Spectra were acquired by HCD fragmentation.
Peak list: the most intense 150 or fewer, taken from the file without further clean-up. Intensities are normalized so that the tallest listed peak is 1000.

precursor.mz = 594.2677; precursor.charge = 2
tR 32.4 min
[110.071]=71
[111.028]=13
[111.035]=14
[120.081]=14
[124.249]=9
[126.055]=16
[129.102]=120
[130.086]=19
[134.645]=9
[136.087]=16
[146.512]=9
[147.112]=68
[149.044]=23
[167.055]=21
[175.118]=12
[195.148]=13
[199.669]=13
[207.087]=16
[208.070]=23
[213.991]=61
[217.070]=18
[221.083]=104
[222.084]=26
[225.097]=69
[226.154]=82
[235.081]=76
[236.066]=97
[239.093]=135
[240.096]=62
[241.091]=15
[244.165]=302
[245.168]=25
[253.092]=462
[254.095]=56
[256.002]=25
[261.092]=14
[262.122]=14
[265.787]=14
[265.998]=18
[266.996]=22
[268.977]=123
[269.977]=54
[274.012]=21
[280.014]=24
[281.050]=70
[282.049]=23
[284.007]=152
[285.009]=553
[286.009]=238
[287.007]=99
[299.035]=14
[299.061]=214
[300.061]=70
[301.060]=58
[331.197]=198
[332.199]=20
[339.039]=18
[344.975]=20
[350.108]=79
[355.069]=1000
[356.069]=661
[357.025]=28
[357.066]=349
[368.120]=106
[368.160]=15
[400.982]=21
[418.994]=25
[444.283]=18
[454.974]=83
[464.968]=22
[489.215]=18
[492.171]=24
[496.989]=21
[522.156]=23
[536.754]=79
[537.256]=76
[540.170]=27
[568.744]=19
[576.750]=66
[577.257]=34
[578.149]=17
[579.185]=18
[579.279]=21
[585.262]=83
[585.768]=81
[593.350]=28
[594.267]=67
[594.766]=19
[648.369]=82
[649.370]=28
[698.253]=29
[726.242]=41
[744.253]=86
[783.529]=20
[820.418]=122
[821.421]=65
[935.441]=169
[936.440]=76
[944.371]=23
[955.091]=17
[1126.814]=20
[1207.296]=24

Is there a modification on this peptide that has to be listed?
Negative.

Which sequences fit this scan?
DHDGDGFISPK
Confidence: high, 99%
Other candidates: none close

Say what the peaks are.
110.071 imm H, 120.081 imm F, 129.102 y1-H2O, 130.086 y1-NH3, 147.112 y1, 225.097 a2, 226.154 y2-H2O, 235.081 b2-H2O, 244.165 y2, 245.168 y2 13C, 253.092 b2, 254.095 b2 13C, 331.197 y3, 332.199 y3 13C, 350.108 b3-H2O, 368.120 b3, 444.283 y4, 522.156 b5-H2O, 536.754 y10²⁺, 537.256 y10²⁺ 13C, 540.170 b5, 585.262 parent-H2O²⁺, 585.768 parent-H2O²⁺ 13C, 594.267 parent²⁺, 594.766 parent²⁺ 13C, 648.369 y6, 649.370 y6 13C, 726.242 b7-H2O, 744.253 b7, 820.418 y8, 821.421 y8 13C, 935.441 y9, 936.440 y9 13C, 944.371 b9

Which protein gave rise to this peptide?
Peptidyl-prolyl cis-trans isomerase FKBP7 (FKBP7, Q9Y680), residues 202 to 212.

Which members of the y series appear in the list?
y1, y2, y3, y4, y6, y8, y9 and y10.

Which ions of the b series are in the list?
b2, b3, b5, b7 and b9.